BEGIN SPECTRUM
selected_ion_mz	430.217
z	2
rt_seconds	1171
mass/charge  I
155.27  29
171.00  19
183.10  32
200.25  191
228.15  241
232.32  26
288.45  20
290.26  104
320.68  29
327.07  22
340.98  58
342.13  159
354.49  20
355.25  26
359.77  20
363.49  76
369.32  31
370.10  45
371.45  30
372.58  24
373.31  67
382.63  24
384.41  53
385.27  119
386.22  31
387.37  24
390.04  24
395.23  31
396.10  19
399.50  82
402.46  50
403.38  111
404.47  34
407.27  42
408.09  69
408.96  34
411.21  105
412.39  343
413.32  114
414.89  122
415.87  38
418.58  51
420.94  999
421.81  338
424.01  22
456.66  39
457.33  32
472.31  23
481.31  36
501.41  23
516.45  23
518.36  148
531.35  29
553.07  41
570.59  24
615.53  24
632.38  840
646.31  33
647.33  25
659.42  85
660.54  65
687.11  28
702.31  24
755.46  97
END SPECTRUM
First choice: NLNDIRD
Reliability: 0.99
Modifications: none
Chemical formula: C34H58N12O14
Calculated monoisotopic mass: 858.4195 Da
Backbone bonds with an ion: 4 of 6
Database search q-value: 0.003
Measured neutral mass: 858.419 Da
Explained peaks: 200.25 = a2, 228.15 = b2, 290.26 = y2, 342.13 = b3, 385.27 = y3-H2O, 403.38 = y3, 404.47 = y3 isotope, 420.94 = precursor-H2O^2+, 457.33 = b4, 518.36 = y4, 632.38 = y5

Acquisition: Species sampled: Verticillium longisporum. The study compares the secreted proteins (exoproteome) of the vascular plant pathogen Verticillium longisporum grown in different media, including non-plant media, pectin-rich simulated xylem medium and xylem sap extracted from Brassica napus. Pre-grown mycelium was shifted into each medium for four days, and supernatant proteins were analysed by gel-based label-free LC-MS/MS. Sample details: strain: Vl43; material: culture supernatant (exoproteome); medium: simulated xylem medium; time: 4 days in test medium after 4 days pre-culture. The sample was digested using trypsin. Note that the data were acquired on LTQ Orbitrap Velos with CID fragmentation. The fragment scans are low resolution (about ±0.5 m/z).